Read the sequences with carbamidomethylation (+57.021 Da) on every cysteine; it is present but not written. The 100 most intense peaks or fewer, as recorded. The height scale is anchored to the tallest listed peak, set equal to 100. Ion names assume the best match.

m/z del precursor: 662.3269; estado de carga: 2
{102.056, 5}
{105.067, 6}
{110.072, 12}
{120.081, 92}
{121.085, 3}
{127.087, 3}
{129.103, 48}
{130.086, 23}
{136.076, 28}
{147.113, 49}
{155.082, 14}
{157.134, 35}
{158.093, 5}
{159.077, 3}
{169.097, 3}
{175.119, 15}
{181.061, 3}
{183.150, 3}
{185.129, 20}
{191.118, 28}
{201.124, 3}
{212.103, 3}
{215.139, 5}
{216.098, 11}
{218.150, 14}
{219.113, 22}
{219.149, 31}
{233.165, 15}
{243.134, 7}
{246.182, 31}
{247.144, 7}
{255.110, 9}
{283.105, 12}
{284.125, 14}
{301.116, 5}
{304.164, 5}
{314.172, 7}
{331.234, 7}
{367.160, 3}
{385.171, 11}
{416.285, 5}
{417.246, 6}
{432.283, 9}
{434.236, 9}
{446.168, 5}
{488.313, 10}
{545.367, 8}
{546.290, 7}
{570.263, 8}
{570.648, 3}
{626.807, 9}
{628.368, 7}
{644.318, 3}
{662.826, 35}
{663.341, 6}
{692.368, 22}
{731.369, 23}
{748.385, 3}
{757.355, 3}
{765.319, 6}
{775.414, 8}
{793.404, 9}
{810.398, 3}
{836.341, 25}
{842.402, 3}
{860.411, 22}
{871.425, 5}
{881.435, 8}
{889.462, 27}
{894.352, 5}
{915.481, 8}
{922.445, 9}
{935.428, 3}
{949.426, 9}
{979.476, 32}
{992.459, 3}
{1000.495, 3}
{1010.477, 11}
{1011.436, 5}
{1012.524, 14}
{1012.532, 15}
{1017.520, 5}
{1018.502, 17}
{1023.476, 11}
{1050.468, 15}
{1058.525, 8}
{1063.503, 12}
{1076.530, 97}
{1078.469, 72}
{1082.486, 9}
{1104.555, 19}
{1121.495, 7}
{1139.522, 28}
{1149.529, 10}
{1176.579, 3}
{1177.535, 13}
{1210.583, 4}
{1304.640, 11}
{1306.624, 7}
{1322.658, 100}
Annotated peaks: 147.113 y1+; 218.150 y2+; 331.234 y3+; 432.283 y4+; 545.367 y5+; 775.414 y7+; 889.462 y8+; 1017.520 y9+; 1104.555 y10+; 219.113 b2+; 129.103 y1-H2O+; 130.086 y1-NH3+; 201.124 y2-NH3+; 1000.495 y9-NH3+; 191.118 a2+; 1322.658 prec+; 120.081 imm(F); 121.085 imm(F) isotope
Likeliest peptide: FASQNDDLTIAK at M+1 50%; else FASQ[Deamidated]NDDLTIAK 35%
The extra dalton could be deamidation or an isotope peak.
Protein match: alpha-amylase (SMACR_03618, A0A8S9A1M9); Taxon: Sordaria macrospora; Neutral mass: 1322.639 Da (M+1 peak)

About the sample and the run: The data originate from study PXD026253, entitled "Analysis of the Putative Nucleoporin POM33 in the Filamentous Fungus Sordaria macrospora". Derived from Sordaria macrospora. Experimental condition: material: mycelium; medium: biomalt maize medium (BMM), liquid; time: 3 days growth; extract: anti-TagRFP-T pulldown, in-gel tryptic digest. Protein digestion was performed with trypsin. Mass spectrometer used: Q Exactive HF. Where isotope peaks gave a fragment's charge, it was converted to its singly charged m/z.